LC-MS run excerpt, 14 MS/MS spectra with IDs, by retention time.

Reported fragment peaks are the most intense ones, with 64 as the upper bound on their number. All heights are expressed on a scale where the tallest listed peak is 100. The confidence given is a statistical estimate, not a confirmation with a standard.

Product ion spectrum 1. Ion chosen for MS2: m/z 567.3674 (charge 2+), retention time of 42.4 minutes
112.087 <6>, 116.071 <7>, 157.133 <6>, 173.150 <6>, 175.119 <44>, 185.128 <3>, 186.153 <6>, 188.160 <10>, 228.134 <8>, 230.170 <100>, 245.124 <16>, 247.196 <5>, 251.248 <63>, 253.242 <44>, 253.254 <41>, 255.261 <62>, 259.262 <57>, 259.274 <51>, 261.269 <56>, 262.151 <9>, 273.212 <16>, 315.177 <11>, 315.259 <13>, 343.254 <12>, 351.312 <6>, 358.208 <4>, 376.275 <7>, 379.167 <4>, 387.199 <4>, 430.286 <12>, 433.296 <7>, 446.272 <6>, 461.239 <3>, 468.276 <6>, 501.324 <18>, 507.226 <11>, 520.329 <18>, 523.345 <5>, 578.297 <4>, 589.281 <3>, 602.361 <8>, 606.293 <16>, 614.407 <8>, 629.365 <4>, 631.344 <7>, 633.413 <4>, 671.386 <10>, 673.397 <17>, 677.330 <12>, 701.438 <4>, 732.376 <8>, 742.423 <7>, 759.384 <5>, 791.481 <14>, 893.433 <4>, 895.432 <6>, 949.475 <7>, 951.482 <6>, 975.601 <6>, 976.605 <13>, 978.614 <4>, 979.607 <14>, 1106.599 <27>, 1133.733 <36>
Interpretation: [TMT6plex]-ISAISGK[TMT6plex], probability 90%
Peak assignments: 230.170 whole tag, 315.259 a1, 343.254 b1, 376.275 y1, 430.286 b2, 433.296 y2, 501.324 b3, 520.329 y3, 614.407 b4, 633.413 y4, 701.438 b5, 791.481 y6, 1133.733 parent

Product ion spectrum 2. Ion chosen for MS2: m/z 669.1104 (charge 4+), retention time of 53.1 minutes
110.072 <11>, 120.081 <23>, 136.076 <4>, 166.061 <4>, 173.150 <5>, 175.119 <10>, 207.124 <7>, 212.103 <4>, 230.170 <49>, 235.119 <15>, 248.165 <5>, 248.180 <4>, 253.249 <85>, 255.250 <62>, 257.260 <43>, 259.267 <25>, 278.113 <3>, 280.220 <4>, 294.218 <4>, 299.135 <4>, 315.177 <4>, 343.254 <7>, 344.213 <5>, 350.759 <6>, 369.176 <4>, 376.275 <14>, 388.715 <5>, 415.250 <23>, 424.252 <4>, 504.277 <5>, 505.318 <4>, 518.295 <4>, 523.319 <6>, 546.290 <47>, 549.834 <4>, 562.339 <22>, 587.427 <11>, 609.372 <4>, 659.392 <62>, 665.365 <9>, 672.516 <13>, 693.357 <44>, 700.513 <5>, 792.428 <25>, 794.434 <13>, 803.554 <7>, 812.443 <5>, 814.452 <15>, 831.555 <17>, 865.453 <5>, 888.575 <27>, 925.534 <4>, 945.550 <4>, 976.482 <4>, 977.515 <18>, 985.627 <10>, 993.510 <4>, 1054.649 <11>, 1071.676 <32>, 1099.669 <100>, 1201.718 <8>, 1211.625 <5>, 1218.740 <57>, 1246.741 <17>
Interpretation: [TMT6plex]-HGVTSTILTTPSNAAQFQNSITR, probability 90%
Peak assignments: 110.072 immonium H, 120.081 immonium F, 175.119 y1, 230.170 whole tag, 424.252 b2, 523.319 b3, 794.434 b6-H2O, 812.443 b6, 865.453 y7, 925.534 b7, 976.482 y8-NH3, 993.510 y8

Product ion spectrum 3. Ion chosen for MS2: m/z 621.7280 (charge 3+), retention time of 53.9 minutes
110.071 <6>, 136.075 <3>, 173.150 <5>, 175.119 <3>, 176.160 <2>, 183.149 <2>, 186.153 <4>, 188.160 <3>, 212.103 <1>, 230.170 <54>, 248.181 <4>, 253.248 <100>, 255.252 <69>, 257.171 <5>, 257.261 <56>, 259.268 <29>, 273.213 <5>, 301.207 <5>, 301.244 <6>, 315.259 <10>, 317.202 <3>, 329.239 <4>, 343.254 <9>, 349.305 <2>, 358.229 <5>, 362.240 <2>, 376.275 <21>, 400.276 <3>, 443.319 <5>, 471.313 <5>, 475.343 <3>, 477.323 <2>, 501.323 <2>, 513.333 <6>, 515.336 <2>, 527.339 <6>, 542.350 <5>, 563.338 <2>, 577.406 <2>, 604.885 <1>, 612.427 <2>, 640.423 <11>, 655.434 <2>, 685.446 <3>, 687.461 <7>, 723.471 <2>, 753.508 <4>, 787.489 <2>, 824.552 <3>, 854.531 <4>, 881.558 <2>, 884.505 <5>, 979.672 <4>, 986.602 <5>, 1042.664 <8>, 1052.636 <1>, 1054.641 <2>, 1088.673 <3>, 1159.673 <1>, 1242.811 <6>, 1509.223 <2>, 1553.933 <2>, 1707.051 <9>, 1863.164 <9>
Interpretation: [TMT6plex]-AGIALNDK[TMT6plex]FVK[TMT6plex], probability 90%
Peak assignments: 230.170 whole tag, 273.213 a1, 301.207 b1, 358.229 b2, 376.275 y1, 443.319 a3, 471.313 b3, 475.343 y2, 542.350 b4, 655.434 b5, 884.505 b7, 979.672 y4, 1863.164 parent
Further peaks fit a co-eluting peptide: [TMT6plex]-SPLLLQM[Oxidation]NPIHK[TMT6plex] [z=3] - 513.333 y2, 527.339 b3, 640.423 b4, 723.471 y4, 753.508 b5

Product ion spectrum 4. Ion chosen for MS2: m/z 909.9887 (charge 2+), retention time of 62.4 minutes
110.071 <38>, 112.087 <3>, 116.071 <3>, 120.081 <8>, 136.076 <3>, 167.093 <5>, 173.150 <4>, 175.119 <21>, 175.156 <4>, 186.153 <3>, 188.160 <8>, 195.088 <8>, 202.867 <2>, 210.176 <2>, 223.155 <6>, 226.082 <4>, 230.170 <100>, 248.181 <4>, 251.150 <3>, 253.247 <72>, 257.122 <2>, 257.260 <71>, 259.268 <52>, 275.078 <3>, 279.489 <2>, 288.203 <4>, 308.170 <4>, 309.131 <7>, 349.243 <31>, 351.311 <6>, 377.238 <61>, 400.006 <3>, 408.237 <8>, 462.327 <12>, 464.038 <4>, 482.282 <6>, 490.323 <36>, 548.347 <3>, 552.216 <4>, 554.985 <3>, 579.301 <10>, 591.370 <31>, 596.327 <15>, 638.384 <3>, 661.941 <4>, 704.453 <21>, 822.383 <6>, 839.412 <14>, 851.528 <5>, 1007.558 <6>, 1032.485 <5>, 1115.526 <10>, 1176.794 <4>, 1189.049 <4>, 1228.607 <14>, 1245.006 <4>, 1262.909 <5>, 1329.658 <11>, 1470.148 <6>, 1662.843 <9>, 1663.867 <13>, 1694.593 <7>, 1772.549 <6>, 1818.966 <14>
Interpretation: [TMT6plex]-FLTLFENENGHIR, probability 99%
Peak assignments: 110.071 immonium H, 112.087 immonium R-NH3, 120.081 immonium F, 167.093 int(GH-CO), 175.119 y1, 195.088 int(GH), 223.155 int(HI-CO), 230.170 whole tag, 251.150 int(HI), 288.203 y2, 308.170 int(GHI), 309.131 int(NGH), 349.243 a1, 377.238 b1, 408.237 y3-NH3, 462.327 a2, 482.282 y4, 490.323 b2, 579.301 y5-NH3, 591.370 b3, 596.327 y5, 704.453 b4, 822.383 y7-NH3, 839.412 y7, 851.528 b5, 1115.526 y9, 1228.607 y10, 1329.658 y11, 1818.966 parent

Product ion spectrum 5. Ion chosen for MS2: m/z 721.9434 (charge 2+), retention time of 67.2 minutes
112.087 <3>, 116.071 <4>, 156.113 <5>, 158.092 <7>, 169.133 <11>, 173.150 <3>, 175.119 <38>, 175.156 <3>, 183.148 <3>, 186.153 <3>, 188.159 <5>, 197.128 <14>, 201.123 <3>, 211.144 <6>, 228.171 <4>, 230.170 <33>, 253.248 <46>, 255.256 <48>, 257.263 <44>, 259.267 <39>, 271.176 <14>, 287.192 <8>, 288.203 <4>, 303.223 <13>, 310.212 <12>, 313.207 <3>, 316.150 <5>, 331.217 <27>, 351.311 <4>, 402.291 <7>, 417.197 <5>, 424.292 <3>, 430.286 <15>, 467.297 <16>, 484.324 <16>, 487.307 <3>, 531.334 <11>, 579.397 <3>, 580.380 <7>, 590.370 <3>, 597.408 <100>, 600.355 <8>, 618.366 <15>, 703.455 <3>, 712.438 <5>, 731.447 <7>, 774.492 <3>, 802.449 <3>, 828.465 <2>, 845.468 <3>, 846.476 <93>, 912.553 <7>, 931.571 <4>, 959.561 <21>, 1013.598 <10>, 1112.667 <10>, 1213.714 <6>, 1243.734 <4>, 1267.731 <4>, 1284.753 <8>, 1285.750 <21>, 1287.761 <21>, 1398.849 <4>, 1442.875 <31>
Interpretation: [TMT6plex]-TVTSLDLPVLR, probability 99%
Peak assignments: 112.087 immonium R-NH3, 158.092 y1-NH3, 169.133 int(PV-CO), 175.119 y1, 183.148 int(LP-CO), 197.128 int(PV), 201.123 int(VT), 211.144 int(LP), 230.170 whole tag, 271.176 y2-NH3, 288.203 y2, 303.223 a1, 310.212 int(LPV), 316.150 int(SLD), 331.217 b1, 402.291 a2, 417.197 int(TSLD), 430.286 b2, 467.297 y4-NH3, 484.324 y4, 531.334 b3, 580.380 y5-NH3, 590.370 a4, 597.408 y5, 600.355 b4-H2O, 618.366 b4, 703.455 a5, 712.438 y6, 731.447 b5, 828.465 b6-H2O, 846.476 b6, 912.553 y8, 931.571 a7, 959.561 b7, 1013.598 y9, 1112.667 y10, 1442.875 parent

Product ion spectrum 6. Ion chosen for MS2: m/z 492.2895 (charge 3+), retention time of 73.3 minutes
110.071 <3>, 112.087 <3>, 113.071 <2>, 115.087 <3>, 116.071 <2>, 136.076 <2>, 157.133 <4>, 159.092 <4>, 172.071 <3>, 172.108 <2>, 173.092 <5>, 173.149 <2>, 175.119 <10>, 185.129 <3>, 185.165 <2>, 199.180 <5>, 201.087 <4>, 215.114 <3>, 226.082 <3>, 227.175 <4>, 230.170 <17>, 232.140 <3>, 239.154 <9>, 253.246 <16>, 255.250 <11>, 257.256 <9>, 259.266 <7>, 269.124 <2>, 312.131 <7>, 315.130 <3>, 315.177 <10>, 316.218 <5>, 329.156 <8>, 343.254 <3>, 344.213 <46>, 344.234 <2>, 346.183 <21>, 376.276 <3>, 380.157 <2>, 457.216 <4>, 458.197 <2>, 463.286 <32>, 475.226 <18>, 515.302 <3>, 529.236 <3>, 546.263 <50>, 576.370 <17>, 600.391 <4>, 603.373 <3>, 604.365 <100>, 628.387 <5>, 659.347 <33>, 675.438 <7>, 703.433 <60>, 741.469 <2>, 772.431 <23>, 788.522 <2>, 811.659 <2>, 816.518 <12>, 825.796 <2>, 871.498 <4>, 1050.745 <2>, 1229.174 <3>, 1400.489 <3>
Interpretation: [TMT6plex]-NFLVLLAENGR, probability 99%
Peak assignments: 112.087 immonium R-NH3, 157.133 int(LA-CO), 172.071 int(NG), 173.092 int(AE-CO), 175.119 y1, 185.129 int(LA), 199.180 int(LL-CO), 201.087 int(AE), 215.114 y2-NH3, 227.175 int(LL), 230.170 whole tag, 232.140 y2, 315.130 int(AEN), 316.218 a1, 329.156 y3-NH3, 344.213 b1, 346.183 y3, 457.216 y4-H2O, 458.197 y4-NH3, 463.286 a2, 475.226 y4, 529.236 y5-NH3, 546.263 y5, 576.370 a3, 604.365 b3, 659.347 y6, 675.438 a4, 703.433 b4, 772.431 y7, 788.522 a5, 816.518 b5, 871.498 y8

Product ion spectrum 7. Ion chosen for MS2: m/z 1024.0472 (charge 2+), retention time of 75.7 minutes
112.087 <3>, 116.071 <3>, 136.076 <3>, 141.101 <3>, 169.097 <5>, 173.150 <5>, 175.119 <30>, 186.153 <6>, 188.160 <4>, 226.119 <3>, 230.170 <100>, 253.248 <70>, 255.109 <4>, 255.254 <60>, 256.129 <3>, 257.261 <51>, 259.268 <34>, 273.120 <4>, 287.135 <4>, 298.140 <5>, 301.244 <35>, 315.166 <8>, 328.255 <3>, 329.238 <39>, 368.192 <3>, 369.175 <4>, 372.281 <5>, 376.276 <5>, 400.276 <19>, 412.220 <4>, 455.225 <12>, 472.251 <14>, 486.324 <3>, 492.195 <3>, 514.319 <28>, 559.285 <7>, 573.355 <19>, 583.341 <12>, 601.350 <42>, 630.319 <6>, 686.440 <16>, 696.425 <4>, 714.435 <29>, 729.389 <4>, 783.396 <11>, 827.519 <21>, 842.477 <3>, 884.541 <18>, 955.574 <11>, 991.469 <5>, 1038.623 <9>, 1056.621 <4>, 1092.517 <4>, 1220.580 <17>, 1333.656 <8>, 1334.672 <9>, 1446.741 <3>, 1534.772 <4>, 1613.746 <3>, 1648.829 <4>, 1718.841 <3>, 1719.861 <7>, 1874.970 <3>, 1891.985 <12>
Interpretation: [+229.1629]-VANSIIGATC[+45.9877]LVASPAER, probability 90%
Peak assignments: 112.087 immonium R-NH3, 141.101 int(PA-CO), 169.097 int(PA), 175.119 y1, 230.170 whole tag, 255.109 int(ANS-H2O), 256.129 int(ASP), 273.120 int(ANS), 287.135 y2-NH3, 298.140 int(PAE), 301.244 a1, 315.166 int(NSI), 329.238 b1, 372.281 a2, 400.276 b2, 455.225 y4-NH3, 472.251 y4, 486.324 a3, 514.319 b3, 559.285 y5, 573.355 a4, 583.341 b4-H2O, 601.350 b4, 630.319 y6, 686.440 a5, 696.425 b5-H2O, 714.435 b5, 729.389 y7, 827.519 b6, 842.477 y8, 884.541 b7, 955.574 b8, 991.469 y9, 1038.623 b9-H2O, 1056.621 b9, 1092.517 y10, 1220.580 y12, 1333.656 y13, 1446.741 y14, 1718.841 y17

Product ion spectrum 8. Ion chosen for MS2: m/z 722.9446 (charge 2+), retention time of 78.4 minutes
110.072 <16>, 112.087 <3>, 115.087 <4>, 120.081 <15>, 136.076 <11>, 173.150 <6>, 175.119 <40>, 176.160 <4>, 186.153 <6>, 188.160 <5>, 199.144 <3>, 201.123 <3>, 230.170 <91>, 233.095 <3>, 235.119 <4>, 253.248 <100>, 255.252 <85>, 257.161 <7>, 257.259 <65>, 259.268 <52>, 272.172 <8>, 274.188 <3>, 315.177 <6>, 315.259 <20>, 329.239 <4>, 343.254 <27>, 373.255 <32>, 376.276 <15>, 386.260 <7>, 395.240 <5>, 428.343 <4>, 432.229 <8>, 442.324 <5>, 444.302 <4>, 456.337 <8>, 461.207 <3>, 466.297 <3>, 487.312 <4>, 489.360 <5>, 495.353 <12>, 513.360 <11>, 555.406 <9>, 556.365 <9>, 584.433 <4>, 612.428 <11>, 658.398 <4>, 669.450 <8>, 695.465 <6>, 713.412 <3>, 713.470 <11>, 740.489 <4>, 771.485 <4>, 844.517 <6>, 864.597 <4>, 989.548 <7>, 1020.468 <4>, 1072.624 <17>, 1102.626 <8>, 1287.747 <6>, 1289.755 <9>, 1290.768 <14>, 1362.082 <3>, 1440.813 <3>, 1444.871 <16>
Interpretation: [TMT6plex]-LLGVTMLDVVR, probability 99%
Peak assignments: 112.087 immonium R-NH3, 175.119 y1, 230.170 whole tag, 257.161 y2-NH3, 274.188 y2, 315.259 a1, 343.254 b1, 373.255 y3, 428.343 a2, 456.337 b2, 461.207 int(TMLD), 495.353 b3-H2O, 513.360 b3, 584.433 a4, 612.428 b4, 695.465 b5-H2O, 713.470 b5, 844.517 b6, 989.548 y9, 1072.624 b8, 1102.626 y10, 1444.871 parent

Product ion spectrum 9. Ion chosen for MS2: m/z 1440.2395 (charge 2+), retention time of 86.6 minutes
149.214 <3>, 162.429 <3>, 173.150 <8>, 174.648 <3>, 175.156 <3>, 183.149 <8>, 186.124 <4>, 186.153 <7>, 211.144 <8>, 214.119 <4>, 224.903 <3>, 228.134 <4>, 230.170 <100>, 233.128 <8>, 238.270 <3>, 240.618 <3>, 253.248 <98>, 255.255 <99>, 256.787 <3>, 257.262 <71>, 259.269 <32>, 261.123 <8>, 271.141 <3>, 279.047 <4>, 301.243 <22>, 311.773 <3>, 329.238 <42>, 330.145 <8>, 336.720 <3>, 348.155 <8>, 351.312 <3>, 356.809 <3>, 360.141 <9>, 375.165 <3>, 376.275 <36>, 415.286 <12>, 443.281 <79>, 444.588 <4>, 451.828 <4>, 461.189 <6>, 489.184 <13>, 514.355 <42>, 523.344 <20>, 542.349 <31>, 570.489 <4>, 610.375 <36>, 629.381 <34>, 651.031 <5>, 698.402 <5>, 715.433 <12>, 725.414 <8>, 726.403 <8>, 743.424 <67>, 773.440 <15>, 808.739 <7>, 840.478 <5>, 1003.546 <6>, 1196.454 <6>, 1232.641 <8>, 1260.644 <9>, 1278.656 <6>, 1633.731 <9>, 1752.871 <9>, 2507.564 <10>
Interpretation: [+229.1629]-VNVSNPYSTSIPIC[+45.9877]EINYSFK[+229.1629], probability 90%
Peak assignments: 183.149 int(IP-CO), 186.124 int(NV-CO), 211.144 int(IP), 214.119 int(NV), 228.134 int(IN), 230.170 whole tag, 233.128 int(PY-CO), 261.123 int(PY), 279.047 int(C[+45.9877]E), 301.243 a1, 329.238 b1, 330.145 int(PYS-H2O), 348.155 int(PYS), 360.141 int(PIC[+45.9877]), 375.165 int(NPY), 376.275 y1, 415.286 a2, 443.281 b2, 489.184 int(PIC[+45.9877]E), 514.355 a3, 523.344 y2, 542.349 b3, 610.375 y3, 629.381 b4, 715.433 a5, 725.414 b5-H2O, 726.403 b5-NH3, 743.424 b5, 773.440 y4, 840.478 b6, 1003.546 b7, 1260.644 b10-H2O, 1278.656 b10

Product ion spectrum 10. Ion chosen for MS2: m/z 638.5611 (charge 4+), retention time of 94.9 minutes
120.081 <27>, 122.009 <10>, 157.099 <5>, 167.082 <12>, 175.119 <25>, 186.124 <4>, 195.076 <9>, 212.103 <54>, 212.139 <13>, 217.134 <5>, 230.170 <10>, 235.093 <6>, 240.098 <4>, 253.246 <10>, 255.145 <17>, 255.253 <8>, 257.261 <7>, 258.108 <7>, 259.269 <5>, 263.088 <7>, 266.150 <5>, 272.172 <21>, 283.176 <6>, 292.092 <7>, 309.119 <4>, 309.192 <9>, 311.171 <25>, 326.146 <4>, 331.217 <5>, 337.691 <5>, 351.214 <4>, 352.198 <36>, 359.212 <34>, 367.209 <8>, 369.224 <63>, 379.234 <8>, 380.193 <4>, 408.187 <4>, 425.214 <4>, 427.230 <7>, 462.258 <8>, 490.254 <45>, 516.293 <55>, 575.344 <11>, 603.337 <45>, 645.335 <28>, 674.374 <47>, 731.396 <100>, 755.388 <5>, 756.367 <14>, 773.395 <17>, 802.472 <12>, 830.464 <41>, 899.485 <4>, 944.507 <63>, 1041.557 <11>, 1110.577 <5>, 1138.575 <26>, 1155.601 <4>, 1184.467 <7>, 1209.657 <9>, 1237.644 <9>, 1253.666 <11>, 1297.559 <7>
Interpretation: [+229.1629]-EMLAGVNPNVIC[+45.9877]C[+45.9877]LQEFPPR, probability 90%
Peak assignments: 120.081 immonium F, 157.099 int(GV), 175.119 y1, 212.103 int(NP), 230.170 whole tag, 235.093 int(IC[+45.9877]-CO), 240.098 int(QE-H2O), 255.145 y2-NH3, 258.108 int(QE), 263.088 int(IC[+45.9877]), 272.172 y2, 311.171 int(VNP), 326.146 int(NPN), 331.217 a1, 351.214 y3-H2O, 352.198 y3-NH3, 359.212 b1, 369.224 y3, 425.214 int(VNPN), 462.258 a2, 490.254 b2, 516.293 y4, 575.344 a3, 603.337 b3, 645.335 y5, 674.374 b4, 731.396 b5, 755.388 y6-H2O, 756.367 y6-NH3, 773.395 y6, 802.472 a6, 830.464 b6, 944.507 b7, 1041.557 b8, 1138.575 b9-NH3, 1155.601 b9, 1184.467 y9, 1237.644 b10-NH3, 1297.559 y10

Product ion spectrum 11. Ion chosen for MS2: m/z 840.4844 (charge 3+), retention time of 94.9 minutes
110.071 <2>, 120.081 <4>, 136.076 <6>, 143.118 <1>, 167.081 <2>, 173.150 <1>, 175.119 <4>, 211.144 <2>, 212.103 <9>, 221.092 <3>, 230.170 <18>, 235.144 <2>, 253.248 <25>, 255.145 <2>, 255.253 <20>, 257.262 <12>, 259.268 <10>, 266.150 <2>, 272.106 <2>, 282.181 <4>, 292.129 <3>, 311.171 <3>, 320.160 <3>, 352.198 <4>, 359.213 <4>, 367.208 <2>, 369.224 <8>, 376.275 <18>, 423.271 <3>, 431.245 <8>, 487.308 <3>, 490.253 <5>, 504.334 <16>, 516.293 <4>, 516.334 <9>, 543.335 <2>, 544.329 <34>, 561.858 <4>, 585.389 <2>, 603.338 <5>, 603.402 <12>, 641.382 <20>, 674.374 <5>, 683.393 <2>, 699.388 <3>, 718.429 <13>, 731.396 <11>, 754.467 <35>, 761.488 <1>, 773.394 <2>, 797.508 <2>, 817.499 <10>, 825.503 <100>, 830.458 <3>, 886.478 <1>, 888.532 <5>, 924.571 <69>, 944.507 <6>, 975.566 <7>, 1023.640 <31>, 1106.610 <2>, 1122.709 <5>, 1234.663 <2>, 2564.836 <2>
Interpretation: [TMT6plex]-SNIPLAVVVYGAMSAVDVQK[TMT6plex], probability 99%
Peak assignments: 136.076 immonium Y, 211.144 int(IP), 221.092 int(YG), 230.170 whole tag, 282.181 int(PLA), 292.129 int(YGA), 320.160 int(VYG), 376.275 y1, 431.245 b2, 487.308 y2-NH3, 504.334 y2, 516.334 a3, 544.329 b3, 585.389 y3-H2O, 603.402 y3, 641.382 b4, 718.429 y4, 754.467 b5, 797.508 a6, 817.499 y5, 825.503 b6, 888.532 y6, 924.571 b7, 975.566 y7, 1023.640 b8, 1106.610 y8, 1122.709 b9, 1234.663 y10

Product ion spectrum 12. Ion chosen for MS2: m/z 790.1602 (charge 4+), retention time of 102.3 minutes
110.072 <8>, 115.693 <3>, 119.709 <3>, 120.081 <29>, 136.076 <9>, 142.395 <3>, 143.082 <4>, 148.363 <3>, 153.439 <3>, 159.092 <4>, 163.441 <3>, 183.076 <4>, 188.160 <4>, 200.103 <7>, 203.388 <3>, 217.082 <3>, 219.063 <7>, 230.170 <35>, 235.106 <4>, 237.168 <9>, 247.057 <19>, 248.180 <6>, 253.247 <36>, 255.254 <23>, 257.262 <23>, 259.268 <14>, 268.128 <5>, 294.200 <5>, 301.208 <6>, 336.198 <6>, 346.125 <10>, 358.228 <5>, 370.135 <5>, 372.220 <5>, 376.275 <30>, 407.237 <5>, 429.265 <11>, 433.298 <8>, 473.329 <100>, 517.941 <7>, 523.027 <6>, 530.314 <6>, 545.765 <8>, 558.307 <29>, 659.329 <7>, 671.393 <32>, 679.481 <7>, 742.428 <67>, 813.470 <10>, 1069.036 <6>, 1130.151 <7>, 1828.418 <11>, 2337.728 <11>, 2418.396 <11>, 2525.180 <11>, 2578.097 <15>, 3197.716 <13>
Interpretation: [+229.1629]-AQEIAAQC[+45.9877]NLPC[+45.9877]VYLVDSGGAFLPK[+229.1629], probability 90%
Peak assignments: 120.081 immonium F, 136.076 immonium Y, 143.082 int(AA), 200.103 int(AQ), 219.063 int(PC[+45.9877]-CO), 230.170 whole tag, 237.168 y2++, 247.057 int(PC[+45.9877]), 301.208 b1, 346.125 int(PC[+45.9877]V), 376.275 y1, 429.265 b2, 473.329 y2, 530.314 a3, 558.307 b3, 671.393 b4, 742.428 b5, 813.470 b6

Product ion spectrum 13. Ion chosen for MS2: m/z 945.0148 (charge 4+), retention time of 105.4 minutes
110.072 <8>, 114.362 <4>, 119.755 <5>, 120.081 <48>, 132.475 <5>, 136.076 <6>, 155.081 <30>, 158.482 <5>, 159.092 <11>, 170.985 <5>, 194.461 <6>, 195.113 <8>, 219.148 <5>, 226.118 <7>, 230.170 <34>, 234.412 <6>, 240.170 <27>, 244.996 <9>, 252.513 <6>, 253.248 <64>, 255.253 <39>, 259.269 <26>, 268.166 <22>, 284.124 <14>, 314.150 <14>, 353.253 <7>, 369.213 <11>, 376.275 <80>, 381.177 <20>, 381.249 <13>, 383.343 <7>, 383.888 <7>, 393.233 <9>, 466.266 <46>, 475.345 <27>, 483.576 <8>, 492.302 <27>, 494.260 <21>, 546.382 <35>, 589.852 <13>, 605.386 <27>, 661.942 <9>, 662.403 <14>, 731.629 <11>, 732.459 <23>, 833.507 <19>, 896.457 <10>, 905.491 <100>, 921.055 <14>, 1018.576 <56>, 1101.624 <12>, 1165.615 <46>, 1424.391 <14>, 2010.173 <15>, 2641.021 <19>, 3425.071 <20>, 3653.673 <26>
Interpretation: [TMT6plex]-YVIGGADLM[Oxidation]FPGILVPPEGLPSFAAGETWAVK[TMT6plex], probability 90%
Peak assignments: 120.081 immonium F, 136.076 immonium Y, 155.081 int(PG), 159.092 immonium W, 195.113 int(PP), 230.170 whole tag, 268.166 int(PGI), 284.124 int(PEG), 376.275 y1, 381.177 int(PPEG), 381.249 int(PGIL), 393.233 b1, 475.345 y2, 492.302 b2, 494.260 int(PPEGL), 546.382 y3, 605.386 b3, 662.403 b4, 732.459 y4, 833.507 y5, 905.491 b7, 1018.576 b8, 1165.615 b9

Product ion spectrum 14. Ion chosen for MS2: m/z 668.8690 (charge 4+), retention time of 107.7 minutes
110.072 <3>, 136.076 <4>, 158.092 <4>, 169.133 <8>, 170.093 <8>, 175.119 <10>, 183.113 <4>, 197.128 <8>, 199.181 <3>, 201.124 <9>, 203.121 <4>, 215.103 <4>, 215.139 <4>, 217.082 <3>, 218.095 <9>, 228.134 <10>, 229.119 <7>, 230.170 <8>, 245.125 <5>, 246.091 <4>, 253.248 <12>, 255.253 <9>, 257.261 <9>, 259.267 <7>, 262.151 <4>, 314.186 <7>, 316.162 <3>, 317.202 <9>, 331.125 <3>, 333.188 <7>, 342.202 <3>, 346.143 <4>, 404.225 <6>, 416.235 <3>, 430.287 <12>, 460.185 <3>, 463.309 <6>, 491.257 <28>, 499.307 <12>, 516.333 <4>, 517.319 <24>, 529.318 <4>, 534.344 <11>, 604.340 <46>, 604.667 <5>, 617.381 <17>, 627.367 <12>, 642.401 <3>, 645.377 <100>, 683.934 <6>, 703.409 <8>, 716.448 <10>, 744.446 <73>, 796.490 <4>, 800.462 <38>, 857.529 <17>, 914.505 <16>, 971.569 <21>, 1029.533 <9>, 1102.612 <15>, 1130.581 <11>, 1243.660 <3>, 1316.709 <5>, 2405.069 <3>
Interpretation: [TMT6plex]-SLSQVLNMVDLLTDNPVLSAASR, probability 99%
Peak assignments: 158.092 y1-NH3, 169.133 int(PV-CO), 175.119 y1, 183.113 int(LS-H2O), 197.128 int(PV), 201.124 int(LS), 215.103 int(VD), 215.139 int(LT), 217.082 int(TD), 218.095 int(NM-CO), 228.134 int(QV), 229.119 int(DL), 230.170 whole tag, 245.125 y2-NH3, 246.091 int(NM), 262.151 y2, 316.162 y3-NH3, 317.202 b1, 331.125 int(TDN), 333.188 y3, 342.202 int(DLL), 346.143 int(MVD), 404.225 y4, 430.287 b2, 460.185 int(NMVD), 491.257 y5, 499.307 b3-H2O, 517.319 b3, 604.340 y6, 617.381 a4, 627.367 b4-H2O, 645.377 b4, 703.409 y7, 716.448 a5, 744.446 b5, 800.462 y8, 857.529 b6, 914.505 y9, 971.569 b7, 1029.533 y10, 1102.612 b8, 1130.581 y11, 1243.660 y12, 1316.709 b10

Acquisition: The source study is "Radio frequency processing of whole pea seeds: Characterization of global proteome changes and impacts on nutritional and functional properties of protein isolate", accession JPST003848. The sample is from Lathyrus oleraceus subsp. oleraceus. Sample conditions: material: seed protein isolate. The peptides come from proteins digested with trypsin. Data acquired on Q Exactive.